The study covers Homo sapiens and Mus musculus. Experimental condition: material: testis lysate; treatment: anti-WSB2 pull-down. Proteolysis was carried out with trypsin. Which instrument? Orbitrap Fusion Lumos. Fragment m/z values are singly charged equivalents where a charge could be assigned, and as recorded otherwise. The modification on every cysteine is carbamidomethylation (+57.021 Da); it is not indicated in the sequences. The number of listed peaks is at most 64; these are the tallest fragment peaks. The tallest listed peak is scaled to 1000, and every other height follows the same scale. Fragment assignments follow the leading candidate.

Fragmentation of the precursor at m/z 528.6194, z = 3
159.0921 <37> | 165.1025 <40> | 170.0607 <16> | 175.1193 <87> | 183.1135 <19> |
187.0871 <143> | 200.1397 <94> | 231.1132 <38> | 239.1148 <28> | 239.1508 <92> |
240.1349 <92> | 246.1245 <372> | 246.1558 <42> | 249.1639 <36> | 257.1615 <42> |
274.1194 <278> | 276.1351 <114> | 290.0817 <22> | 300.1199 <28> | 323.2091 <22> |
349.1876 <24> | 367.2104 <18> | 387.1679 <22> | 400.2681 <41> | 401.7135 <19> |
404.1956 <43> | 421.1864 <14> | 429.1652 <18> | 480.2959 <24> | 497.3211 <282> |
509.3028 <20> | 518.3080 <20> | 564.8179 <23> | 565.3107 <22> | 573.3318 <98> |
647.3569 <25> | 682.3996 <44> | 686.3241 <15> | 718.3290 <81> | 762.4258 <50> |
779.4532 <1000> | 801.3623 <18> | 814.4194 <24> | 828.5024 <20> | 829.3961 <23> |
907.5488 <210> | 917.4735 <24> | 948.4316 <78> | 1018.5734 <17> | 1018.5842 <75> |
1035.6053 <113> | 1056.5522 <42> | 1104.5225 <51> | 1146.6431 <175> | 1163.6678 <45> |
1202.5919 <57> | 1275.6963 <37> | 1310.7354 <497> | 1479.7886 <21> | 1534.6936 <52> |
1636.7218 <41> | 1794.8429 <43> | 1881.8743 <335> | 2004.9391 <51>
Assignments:
175.1193 → y1
400.2681 → y3
497.3211 → y4
249.1639 → y4++
682.3996 → y6
779.4532 → y7
907.5488 → y8
1035.6053 → y9
518.3080 → y9++
1163.6678 → y10
1310.7354 → y11
274.1194 → b2
421.1864 → b3
480.2959 → y4-NH3
762.4258 → y7-NH3
1018.5842 → y9-NH3
1146.6431 → y10-NH3
647.3569 → y11-NH3++
1479.7886 → y12-NH3
246.1245 → a2
257.1615 → internal-QK
276.1351 → internal-FQ
323.2091 → internal-PPK
404.1956 → internal-FQQ
159.0921 → immonium W
Candidate peptides:
  SWFQQKPGQPPKR (confidence 0.99)
PTMs: none; Calculated monoisotopic mass: 1582.8368 Da; Share of listed intensity explained: 66%; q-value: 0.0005; Residues the ladder does not order: S1-W2, G8-Q9, P11-K12